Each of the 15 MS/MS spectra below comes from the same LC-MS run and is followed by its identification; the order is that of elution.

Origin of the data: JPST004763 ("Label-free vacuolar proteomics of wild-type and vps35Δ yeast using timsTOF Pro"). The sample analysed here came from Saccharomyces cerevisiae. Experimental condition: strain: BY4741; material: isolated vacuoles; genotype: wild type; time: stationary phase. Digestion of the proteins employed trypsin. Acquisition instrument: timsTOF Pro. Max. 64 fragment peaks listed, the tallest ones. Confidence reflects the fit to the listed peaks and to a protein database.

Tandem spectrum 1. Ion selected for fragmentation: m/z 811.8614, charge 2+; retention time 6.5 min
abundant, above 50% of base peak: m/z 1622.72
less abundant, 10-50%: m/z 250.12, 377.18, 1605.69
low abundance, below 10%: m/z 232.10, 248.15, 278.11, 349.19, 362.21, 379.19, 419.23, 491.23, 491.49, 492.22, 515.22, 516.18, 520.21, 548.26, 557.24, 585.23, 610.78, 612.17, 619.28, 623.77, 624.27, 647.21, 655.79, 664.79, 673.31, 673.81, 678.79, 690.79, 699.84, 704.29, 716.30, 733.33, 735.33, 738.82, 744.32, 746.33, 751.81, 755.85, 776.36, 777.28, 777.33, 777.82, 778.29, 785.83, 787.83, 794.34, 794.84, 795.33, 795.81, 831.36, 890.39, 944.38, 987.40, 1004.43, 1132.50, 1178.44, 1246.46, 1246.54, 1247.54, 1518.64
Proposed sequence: NYVNQNNNNEGNTK [secure, 99%]
Bond coverage: 9 of 13 | Order taken from the database: N1-Y2, N12-K14
Annotated peaks: a2 (250.12) | b2 (278.11) | a3 (349.19) | y3 (362.21) | b3 (377.18) | y4 (419.23) | b4 (491.23) | y5 (548.26) | b5 (619.28) | y11^2 (623.77) | y11^2 13C (624.27) | y12-NH3^2 (664.79) | y12^2 (673.31) | y12^2 13C (673.81) | b6-NH3 (716.30) | b6 (733.33) | y13-NH3^2 (746.33) | y7 (776.36) | y8 (890.39) | b8-NH3 (944.38) | y9-NH3 (987.40) | y9 (1004.43) | y10 (1132.50) | y11 (1246.54) | y11 13C (1247.54) | precursor (1622.72)

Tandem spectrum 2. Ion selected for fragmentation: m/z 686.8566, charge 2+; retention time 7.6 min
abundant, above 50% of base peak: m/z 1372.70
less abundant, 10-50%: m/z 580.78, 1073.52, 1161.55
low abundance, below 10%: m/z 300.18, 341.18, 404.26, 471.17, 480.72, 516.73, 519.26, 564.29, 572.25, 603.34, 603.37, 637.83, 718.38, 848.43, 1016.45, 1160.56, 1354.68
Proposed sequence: VISPEEDAQTRK [probable, 90%]
Bond coverage: 5 of 11 | Order taken from the database: V1-I2, P4-E6, A8-Q9, T10-K12
Annotated peaks: y3 (404.26) | y10^2 (580.78) | y5 (603.37) | y6 (718.38) | y9 (1073.52) | y10 (1160.56) | precursor (1372.70)

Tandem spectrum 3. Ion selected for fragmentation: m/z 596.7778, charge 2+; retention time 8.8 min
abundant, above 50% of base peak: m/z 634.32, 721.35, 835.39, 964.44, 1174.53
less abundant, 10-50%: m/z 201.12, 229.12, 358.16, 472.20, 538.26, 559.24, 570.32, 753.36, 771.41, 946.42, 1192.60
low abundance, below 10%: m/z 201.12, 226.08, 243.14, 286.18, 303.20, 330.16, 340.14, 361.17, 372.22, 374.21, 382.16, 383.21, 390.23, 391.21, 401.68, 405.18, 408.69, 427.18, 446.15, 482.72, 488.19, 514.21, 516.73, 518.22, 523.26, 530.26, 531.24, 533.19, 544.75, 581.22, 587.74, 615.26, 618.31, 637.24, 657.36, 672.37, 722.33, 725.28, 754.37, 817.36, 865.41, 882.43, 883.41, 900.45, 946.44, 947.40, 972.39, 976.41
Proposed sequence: DLENAQVEM[Oxidation]K [probable, 90%]
Bond coverage: 3 of 9 | Order taken from the database: D1-L2, A5-K10
Annotated peaks: a2 (201.12) | b2 (229.12) | a3 (330.16) | b3 (358.16) | y3-H2O (405.18) | b4 (472.20) | y8^2 (482.72) | y9-H2O^2 (530.26) | y6-CH4SO (657.36) | y6 (721.35) | y7 (835.39) | y8-H2O (946.44) | y8-NH3 (947.40) | y8 (964.44)

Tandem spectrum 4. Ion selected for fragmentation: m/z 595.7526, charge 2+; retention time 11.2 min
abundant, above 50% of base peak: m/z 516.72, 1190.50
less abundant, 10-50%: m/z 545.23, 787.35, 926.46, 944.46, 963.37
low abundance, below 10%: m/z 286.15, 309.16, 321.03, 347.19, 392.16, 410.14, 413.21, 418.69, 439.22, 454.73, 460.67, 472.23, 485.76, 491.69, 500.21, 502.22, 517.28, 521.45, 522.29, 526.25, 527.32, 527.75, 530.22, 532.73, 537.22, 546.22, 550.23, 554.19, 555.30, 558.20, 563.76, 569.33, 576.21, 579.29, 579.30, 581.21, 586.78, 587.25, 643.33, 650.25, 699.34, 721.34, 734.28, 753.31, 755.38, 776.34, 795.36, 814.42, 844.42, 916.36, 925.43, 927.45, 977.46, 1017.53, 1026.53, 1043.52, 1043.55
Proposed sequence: TGPM[Oxidation]DFSYEK [probable, 90%]
Bond coverage: 4 of 9 | Order taken from the database: P3-F6, Y8-K10
Annotated peaks: y3 (439.22) | y8^2 (516.72) | y4 (526.25) | y9^2 (545.23) | precursor-CH4SO^2 (563.76) | precursor-NH3^2 (587.25) | b7-H2O (734.28) | precursor (1190.50)

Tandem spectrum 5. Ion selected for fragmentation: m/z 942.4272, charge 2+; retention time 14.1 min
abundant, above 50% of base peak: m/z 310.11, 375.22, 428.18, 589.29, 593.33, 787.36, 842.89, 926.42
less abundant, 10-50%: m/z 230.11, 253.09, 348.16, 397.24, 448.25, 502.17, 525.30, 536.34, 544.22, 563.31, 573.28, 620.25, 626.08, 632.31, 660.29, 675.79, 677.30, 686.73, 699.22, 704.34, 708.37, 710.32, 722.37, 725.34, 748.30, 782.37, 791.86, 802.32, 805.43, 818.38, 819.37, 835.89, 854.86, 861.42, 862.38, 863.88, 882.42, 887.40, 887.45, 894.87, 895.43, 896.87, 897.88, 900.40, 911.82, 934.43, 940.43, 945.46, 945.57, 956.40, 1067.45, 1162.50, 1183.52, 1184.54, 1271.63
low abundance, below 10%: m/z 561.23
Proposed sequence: ISM[Oxidation]IQNNC[Carbamidomethyl]GQEFALDK [probable, 90%]
Bond coverage: 5 of 15 | Order taken from the database: I1-M3, I4-Q5, N6-Q10, F12-A13, L14-K16
Annotated peaks: b3 (348.16) | y3 (375.22) | b4-CH4SO (397.24) | b5 (589.29) | y5 (593.33) | y6 (722.37) | b10 (1162.50)

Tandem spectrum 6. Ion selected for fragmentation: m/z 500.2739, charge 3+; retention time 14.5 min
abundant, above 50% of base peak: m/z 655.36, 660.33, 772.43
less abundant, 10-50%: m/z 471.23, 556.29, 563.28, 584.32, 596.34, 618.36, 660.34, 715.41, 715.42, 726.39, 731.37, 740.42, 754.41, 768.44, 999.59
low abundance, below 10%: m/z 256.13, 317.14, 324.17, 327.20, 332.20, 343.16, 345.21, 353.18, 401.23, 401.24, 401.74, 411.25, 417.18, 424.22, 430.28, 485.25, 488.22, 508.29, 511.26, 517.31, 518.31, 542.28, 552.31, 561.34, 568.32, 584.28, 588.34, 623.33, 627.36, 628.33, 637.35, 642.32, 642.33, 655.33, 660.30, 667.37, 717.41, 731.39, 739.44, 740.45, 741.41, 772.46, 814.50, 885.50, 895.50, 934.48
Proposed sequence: VSHFIAIAPAM[Oxidation]TPK [secure, 99%]
Bond coverage: 9 of 13 | Order taken from the database: V1-H3, A10-M11, P13-K14
Annotated peaks: b3 (324.17) | y3-H2O (327.20) | y3 (345.21) | int(PAM[Oxidation]T) (417.18) | b4 (471.23) | int(SHFI) (485.25) | y5 (563.28) | b5 (584.32) | y6-CH4SO (596.34) | a6 (627.36) | b12^2 (628.33) | b6-H2O (637.35) | y6-H2O (642.33) | b6 (655.36) | y6 (660.34) | y7 (731.37) | a7 (740.45) | b7 (768.44)

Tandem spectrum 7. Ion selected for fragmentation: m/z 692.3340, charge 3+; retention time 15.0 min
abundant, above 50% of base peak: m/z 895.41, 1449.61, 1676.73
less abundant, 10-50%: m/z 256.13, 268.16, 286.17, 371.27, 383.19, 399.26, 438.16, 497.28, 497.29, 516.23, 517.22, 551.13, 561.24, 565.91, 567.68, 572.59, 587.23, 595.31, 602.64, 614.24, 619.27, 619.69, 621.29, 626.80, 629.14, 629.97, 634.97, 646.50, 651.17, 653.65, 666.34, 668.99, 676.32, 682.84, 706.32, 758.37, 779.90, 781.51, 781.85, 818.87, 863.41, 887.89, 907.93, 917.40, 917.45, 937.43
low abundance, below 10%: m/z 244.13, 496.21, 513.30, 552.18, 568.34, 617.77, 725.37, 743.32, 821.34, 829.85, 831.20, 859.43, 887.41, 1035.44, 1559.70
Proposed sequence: ATLINLNTSNNPHDEM[Oxidation]FK [probable, 90%]
Bond coverage: 7 of 17 | Order taken from the database: A1-T2, N7-T8, S9-N10, N11-K18
Annotated peaks: b3-H2O (268.16) | b3 (286.17) | a4 (371.27) | b4 (399.26) | b5 (513.30) | y8^2 (517.22) | y10^2 (617.77) | y16^3 (634.97) | y13^2 (781.85) | y14-H2O^2 (829.85) | y15-CH4SO^2 (863.41) | y15^2 (895.41) | y12 (1449.61) | y14 (1676.73)

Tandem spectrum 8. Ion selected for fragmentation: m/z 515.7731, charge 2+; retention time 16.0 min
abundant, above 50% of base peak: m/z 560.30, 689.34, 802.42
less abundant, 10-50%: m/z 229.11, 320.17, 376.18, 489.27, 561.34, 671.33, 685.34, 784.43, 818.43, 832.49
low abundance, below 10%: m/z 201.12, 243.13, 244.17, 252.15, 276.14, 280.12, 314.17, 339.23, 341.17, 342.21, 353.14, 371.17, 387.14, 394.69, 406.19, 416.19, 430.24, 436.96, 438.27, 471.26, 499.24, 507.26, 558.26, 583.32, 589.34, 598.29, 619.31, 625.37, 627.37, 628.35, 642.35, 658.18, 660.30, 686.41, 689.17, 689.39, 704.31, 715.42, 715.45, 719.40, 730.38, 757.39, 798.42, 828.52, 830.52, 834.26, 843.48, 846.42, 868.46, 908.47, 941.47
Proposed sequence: DIIEAIGDGK [secure, 99%]
Bond coverage: 5 of 9 | Order taken from the database: D1-I2, G7-K10
Annotated peaks: a2 (201.12) | b2 (229.11) | int(IE) (243.13) | b3 (342.21) | y4 (376.18) | y5-H2O (471.26) | y5 (489.27) | precursor-NH3^2 (507.26) | y6 (560.30) | y7-H2O (671.33) | y7 (689.34) | y8-H2O (784.43) | y8 (802.42)

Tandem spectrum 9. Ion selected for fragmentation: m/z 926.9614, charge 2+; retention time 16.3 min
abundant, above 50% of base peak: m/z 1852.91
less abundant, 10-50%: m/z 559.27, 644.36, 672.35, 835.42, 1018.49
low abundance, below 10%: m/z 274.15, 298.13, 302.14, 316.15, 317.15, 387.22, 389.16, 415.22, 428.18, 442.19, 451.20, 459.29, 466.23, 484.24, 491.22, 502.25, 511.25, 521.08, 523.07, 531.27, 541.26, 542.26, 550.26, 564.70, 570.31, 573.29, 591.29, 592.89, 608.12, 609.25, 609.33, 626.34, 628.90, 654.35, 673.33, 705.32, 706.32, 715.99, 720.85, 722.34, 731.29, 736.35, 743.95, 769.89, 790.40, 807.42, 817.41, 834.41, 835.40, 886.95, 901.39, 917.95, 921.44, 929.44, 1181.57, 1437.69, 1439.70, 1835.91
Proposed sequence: ISDVSGIYPSGNIVM[Oxidation]ER [secure, 99%]
Bond coverage: 10 of 16 | Order taken from the database: I1-D3, G11-I13, M15-R17
Annotated peaks: b3 (316.15) | a4 (387.22) | b4 (415.22) | y3 (451.20) | b5-H2O (484.24) | b5 (502.25) | a6 (531.27) | b6-H2O (541.26) | y4 (550.26) | b6 (559.27) | y10^2 (591.29) | a7 (644.36) | b7-H2O (654.35) | b7 (672.35) | a8 (807.42) | b8-H2O (817.41) | y7 (834.41) | b8 (835.42) | precursor-H2O^2 (917.95) | y8 (921.44) | y9 (1018.49) | y10 (1181.57) | precursor (1852.91)

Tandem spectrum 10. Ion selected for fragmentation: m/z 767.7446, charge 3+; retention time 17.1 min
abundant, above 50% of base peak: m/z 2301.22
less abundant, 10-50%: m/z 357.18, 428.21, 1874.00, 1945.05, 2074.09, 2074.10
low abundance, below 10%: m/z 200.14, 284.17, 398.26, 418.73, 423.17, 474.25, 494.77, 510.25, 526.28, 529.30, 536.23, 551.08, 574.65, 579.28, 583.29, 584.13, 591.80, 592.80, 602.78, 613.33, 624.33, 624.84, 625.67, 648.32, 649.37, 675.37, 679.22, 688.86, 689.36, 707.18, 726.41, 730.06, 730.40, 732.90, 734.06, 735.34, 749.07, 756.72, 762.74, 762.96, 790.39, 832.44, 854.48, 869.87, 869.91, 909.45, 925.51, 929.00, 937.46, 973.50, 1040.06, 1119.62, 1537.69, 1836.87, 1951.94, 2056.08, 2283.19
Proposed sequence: NLEAPLRDPIQEAQLSELHK [secure, 99%]
Bond coverage: 11 of 19 | Order taken from the database: N1-L2, P5-L6, R7-I10, S16-L18, H19-K20
Annotated peaks: a2 (200.14) | y2 (284.17) | b3 (357.18) | y7-H2O^2 (418.73) | b4 (428.21) | b9-H2O^2 (494.77) | y10-NH3^2 (583.29) | y10^2 (591.80) | y5 (613.33) | b11^2 (624.33) | b12^2 (688.86) | y6 (726.41) | y14^2 (832.44) | y7 (854.48) | y8 (925.51) | y16-NH3^2 (929.00) | b10 (1119.62) | y16 (1874.00) | y17 (1945.05) | y18-H2O (2056.08) | y18 (2074.09) | precursor (2301.22)

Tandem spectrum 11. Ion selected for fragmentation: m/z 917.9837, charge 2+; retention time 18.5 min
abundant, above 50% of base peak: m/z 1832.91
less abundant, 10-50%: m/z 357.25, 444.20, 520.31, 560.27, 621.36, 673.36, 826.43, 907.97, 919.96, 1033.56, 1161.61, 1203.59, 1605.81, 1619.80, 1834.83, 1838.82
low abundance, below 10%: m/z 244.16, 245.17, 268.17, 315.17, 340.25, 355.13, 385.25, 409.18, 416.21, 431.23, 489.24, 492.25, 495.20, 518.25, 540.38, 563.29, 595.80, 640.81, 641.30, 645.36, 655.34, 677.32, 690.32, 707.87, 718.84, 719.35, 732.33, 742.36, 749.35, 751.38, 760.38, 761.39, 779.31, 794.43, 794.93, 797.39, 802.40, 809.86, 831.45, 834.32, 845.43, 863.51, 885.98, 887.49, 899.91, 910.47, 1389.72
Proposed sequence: AIVM[Oxidation]ELENGQITYIPK [probable, 90%]
Bond coverage: 7 of 15 | Order taken from the database: A1-M4, N8-I11, I14-K16
Annotated peaks: y3 (357.25) | b4 (431.23) | int(IVM[Oxidation]E) (489.24) | y4 (520.31) | b5 (560.27) | y5 (621.36) | a6 (645.36) | b6 (673.36) | b7 (802.40) | y9 (1033.56)

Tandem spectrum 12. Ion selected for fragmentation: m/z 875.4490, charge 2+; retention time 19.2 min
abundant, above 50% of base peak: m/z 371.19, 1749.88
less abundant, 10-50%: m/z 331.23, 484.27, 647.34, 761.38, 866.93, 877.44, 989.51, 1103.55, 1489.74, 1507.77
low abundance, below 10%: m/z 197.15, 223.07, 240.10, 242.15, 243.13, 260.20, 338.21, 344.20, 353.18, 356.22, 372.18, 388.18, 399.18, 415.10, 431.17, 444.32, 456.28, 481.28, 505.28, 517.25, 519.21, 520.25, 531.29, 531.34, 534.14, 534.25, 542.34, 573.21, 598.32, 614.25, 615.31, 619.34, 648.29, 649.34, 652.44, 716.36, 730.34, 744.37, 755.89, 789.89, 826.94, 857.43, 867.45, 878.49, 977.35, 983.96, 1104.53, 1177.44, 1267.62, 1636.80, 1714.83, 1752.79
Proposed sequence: IEQLYNLDDDSIALK [secure, 99%]
Bond coverage: 12 of 14 | Order taken from the database: L7-D8, L14-K15
Annotated peaks: b2 (243.13) | y2 (260.20) | y3 (331.23) | b3-H2O (353.18) | b3 (371.19) | y4 (444.32) | b4 (484.27) | y5 (531.34) | a5 (619.34) | b5 (647.34) | y7-NH3 (744.37) | b6 (761.38) | b7-NH3 (857.43) | precursor-NH3^2 (866.93) | b8 (989.51) | y10 (1103.55) | b9 (1104.53) | y13-H2O (1489.74) | y13 (1507.77) | y14 (1636.80) | precursor (1749.88)

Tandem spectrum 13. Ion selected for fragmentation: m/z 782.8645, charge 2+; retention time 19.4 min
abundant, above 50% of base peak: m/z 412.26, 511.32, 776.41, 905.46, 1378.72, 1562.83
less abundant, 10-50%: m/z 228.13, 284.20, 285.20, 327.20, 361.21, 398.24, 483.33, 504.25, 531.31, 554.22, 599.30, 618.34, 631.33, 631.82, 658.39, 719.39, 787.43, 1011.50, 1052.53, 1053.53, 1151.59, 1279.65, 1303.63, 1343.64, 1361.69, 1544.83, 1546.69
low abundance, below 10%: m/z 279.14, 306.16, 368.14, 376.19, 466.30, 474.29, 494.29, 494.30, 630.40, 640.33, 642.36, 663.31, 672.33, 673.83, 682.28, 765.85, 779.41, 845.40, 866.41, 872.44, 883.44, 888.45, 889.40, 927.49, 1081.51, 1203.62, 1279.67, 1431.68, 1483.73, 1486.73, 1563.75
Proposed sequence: IAHYNNGLQWFSD [probable, 90%]
Bond coverage: 5 of 12 | Order taken from the database: I1-N5, N6-L8, F11-S12
Annotated peaks: y3 (368.14) | y4 (554.22) | b5 (599.30) | y5 (682.28) | b8-NH3 (866.41) | b8 (883.44) | b9 (1011.50) | b12 (1431.68)

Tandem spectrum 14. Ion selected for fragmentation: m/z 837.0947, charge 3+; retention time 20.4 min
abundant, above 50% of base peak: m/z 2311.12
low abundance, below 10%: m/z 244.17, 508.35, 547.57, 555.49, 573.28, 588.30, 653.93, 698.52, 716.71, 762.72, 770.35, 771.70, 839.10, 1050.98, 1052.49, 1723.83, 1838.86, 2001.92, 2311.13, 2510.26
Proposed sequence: VVPIVYDPNDIVC[Carbamidomethyl]DHSEILSPK [probable, 90%]
Bond coverage: 6 of 21 | Order taken from the database: P3-I4, P8-S20, P21-K22
Annotated peaks: y2 (244.17) | b5 (508.35) | int(PIVYD) (588.30) | y18^2 (1050.98) | y15 (1723.83) | y16 (1838.86) | y17 (2001.92) | y20 (2311.12)

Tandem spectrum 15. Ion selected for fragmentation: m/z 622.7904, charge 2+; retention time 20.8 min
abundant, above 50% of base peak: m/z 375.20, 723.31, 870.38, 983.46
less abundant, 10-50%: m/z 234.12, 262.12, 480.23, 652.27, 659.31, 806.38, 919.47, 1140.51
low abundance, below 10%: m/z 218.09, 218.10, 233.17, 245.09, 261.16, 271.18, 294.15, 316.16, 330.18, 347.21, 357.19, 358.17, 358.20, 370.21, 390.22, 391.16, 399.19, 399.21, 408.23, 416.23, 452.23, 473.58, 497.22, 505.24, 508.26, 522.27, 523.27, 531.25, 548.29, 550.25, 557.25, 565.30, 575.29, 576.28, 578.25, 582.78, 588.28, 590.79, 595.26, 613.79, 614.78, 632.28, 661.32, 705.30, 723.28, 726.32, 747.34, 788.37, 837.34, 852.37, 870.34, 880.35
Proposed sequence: NFLFAGDWM[Oxidation]K [probable, 90%]
Bond coverage: 7 of 9 | Order taken from the database: N1-F2, M9-K10
Annotated peaks: a2 (234.12) | b2-NH3 (245.09) | int(FL) (261.16) | b2 (262.12) | y2 (294.15) | a3 (347.21) | b3-H2O (357.19) | b3-NH3 (358.17) | b3 (375.20) | int(FAGD) (391.16) | int(FLF) (408.23) | y3-CH4SO (416.23) | y3 (480.23) | b4-NH3 (505.24) | b4 (522.27) | y4-CH4SO (531.25) | y9-NH3^2 (557.25) | b5-H2O (575.29) | b5-NH3 (576.28) | y5-CH4SO (588.28) | precursor-CH4SO^2 (590.79) | y4 (595.26) | precursor-H2O^2 (613.79) | y5 (652.27) | y6-CH4SO (659.31) | y6-H2O (705.30) | y6 (723.31) | b7-H2O (747.34) | y7-CH4SO (806.38) | y7-H2O (852.37) | y7 (870.38) | y8-CH4SO (919.47) | y8 (983.46)